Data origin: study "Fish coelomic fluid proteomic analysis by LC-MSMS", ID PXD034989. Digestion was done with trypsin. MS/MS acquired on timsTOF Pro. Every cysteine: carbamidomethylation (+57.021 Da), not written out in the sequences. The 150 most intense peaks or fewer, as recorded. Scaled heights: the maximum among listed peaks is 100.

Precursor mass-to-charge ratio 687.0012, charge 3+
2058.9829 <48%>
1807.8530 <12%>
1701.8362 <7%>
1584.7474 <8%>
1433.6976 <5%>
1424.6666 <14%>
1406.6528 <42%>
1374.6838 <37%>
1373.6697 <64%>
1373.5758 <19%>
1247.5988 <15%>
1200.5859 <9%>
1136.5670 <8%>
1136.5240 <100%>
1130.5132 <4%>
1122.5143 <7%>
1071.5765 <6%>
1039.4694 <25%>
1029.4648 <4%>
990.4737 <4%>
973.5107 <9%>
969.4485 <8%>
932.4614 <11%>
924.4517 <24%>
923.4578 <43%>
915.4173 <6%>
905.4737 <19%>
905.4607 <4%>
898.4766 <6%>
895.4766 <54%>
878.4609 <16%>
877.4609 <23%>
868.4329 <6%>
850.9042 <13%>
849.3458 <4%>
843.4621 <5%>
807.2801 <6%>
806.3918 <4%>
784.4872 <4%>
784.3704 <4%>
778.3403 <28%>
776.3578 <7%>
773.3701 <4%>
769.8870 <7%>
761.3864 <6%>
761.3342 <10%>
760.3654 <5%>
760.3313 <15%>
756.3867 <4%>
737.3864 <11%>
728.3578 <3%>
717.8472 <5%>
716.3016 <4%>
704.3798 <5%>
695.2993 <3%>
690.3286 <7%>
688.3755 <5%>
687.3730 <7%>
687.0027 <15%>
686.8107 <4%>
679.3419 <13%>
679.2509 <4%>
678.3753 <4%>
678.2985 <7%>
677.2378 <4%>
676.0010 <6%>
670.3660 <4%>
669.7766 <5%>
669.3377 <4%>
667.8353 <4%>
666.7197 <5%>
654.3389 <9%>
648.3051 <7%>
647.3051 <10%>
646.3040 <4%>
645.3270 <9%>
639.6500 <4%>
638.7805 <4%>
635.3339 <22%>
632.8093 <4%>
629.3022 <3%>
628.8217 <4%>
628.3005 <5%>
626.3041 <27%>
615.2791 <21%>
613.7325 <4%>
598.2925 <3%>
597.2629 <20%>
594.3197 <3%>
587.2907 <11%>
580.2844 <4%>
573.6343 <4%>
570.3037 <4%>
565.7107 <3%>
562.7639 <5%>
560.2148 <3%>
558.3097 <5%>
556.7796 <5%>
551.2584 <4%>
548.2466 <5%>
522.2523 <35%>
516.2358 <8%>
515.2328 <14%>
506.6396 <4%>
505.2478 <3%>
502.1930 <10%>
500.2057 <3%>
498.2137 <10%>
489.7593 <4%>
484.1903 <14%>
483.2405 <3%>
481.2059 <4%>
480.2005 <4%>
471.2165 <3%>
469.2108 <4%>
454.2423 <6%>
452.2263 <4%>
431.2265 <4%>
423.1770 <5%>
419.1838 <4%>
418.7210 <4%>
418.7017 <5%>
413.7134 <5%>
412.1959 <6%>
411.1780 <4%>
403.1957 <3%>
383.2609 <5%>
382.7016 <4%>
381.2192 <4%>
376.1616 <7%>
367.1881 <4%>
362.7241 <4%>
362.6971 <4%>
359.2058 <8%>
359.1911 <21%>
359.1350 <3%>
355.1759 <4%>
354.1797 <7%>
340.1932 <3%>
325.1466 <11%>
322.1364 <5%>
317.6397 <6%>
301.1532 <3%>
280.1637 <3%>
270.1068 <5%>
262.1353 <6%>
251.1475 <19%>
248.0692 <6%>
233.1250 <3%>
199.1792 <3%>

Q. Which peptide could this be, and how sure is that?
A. {"HICSKPTVPDGMTIYPDK": 0.99}

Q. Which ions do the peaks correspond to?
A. 1136.52 is y10, 895.48 is a8, 2058.98 is precursor, 923.46 is b8, 1406.65 is b13-H2O, 522.25 is y4, 626.30 is b5, 1039.47 is y9, 635.33 is y5, 615.28 is int PDGMTI, 359.19 is y3, 905.47 is b8-H2O, 251.15 is b2, 687.00 is precursor+++, 1424.67 is b13, 850.90 is b15++, 498.21 is b4, 502.19 is int PDGMT, 376.16 is int CSK, 262.14 is y2, 1433.70 is y13, 270.11 is int PDG, 760.37 is b14-H2O++, 806.39 is b7-H2O, 411.18 is b3, 480.20 is b4-H2O, 403.20 is int GMTI

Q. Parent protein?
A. Complement component 6 (c6.2, A0A8C1Y0H6, Cyprinus carpio), residues 706 to 723; number of other genes with the same peptide: 1.